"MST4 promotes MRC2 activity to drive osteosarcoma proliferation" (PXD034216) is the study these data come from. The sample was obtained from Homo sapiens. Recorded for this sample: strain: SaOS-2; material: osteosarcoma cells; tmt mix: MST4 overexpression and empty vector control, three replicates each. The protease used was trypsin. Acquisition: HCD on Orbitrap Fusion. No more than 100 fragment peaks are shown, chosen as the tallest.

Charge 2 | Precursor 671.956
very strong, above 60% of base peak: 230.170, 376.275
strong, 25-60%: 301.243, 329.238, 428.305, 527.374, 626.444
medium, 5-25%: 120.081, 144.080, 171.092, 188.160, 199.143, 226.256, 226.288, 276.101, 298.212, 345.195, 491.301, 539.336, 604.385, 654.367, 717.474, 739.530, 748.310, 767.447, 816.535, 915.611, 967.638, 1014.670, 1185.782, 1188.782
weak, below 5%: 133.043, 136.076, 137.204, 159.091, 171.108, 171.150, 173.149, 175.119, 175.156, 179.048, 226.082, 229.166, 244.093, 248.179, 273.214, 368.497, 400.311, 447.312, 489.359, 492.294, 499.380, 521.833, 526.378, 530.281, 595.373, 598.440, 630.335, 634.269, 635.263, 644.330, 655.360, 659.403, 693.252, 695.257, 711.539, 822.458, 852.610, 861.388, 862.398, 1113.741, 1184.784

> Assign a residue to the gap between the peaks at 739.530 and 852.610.
Observed 113.080, residue mass 113.084, matched to leucine or isoleucine (L/I).

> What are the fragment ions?
y1+ (376.275), y2+ (491.301), y3+ (604.385), y4+ (717.474), y5+ (816.535), y6+ (915.611), y7+ (1014.670), b1+ (329.238), b2+ (428.305), b3+ (527.374), b4+ (626.444), b5+ (739.530), b6+ (852.610), b7+ (967.638), a1+ (301.243), a2+ (400.311), a3+ (499.380), internal VV-CO (171.150), internal VV (199.143), internal VVV (298.212), intact tag (230.170)

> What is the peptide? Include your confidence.
- [TMT6plex]-VVVVILDK[TMT6plex] (prob. 99%)

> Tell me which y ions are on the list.
y1, y2, y3, y4, y5, y6 and y7.